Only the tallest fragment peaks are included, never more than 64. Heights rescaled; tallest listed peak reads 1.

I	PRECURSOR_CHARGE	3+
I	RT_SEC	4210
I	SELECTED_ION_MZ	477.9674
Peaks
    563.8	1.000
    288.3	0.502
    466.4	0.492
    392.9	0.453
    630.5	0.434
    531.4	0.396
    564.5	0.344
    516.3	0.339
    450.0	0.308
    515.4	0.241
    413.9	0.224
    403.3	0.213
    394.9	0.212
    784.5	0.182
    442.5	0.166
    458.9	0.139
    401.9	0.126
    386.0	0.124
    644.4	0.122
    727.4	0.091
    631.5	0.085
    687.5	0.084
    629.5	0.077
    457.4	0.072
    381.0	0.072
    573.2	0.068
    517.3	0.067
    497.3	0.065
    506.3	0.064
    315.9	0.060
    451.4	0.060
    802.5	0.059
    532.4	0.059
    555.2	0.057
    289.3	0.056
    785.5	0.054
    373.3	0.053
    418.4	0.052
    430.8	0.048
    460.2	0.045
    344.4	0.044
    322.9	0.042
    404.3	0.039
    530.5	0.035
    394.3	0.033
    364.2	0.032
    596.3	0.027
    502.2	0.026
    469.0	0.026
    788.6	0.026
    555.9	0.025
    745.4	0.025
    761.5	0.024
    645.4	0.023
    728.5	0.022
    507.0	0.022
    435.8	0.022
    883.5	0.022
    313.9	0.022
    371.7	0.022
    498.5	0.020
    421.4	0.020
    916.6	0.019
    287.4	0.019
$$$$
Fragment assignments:
y2+	288.3
y3+	403.3
y4+	516.3
y5+	644.4
y5++	322.9
y6+	745.4
y6++	373.3
y7+	802.5
y7++	401.9
y8++	451.4
b1+	418.4
b2+	531.4
b3+	630.5
b4+	687.5
b5+	788.6
b5++	394.9
b6+	916.6
b6++	458.9
b7++	515.4
y6-H2O+	727.4
y7-H2O+	784.5
y7-H2O++	392.9
y8-H2O++	442.5
b5-H2O++	386.0
b6-H2O++	450.0
b8-H2O++	563.8
y3+ 13C	404.3
y4+ 13C	517.3
b2+ 13C	532.4
b3+ 13C	631.5
y5+ 13C	645.4
Interpretation: [TMTpro]-LLVGTQIDLR (confident)
Chemical formula: C58[13C]7H115N15[15N]2O18
Calculated mass: 1430.8782 Da
Mass error: +1.5 ppm
Share of listed intensity explained: 72%
Protein: Cell division control protein 42 homolog (CDC42, P60953)
Residues: 111-120
Observed mass: 1430.880 Da
Residues the ladder does not order: L9-R10

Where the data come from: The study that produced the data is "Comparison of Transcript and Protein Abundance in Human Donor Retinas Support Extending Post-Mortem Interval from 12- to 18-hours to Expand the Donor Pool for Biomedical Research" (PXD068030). The origin of the sample is Homo sapiens. Recorded for this sample: material: retina (macular punch inferior to fovea); mixed in multiplex: post-mortem interval 12 h and 18 h, 7 donors; fraction: high pH fraction 30% acetonitrile. Protease for the digest: trypsin. Acquisition details: instrument Orbitrap Eclipse, fragmentation CID. The fragment scans are low resolution (about ±0.5 m/z).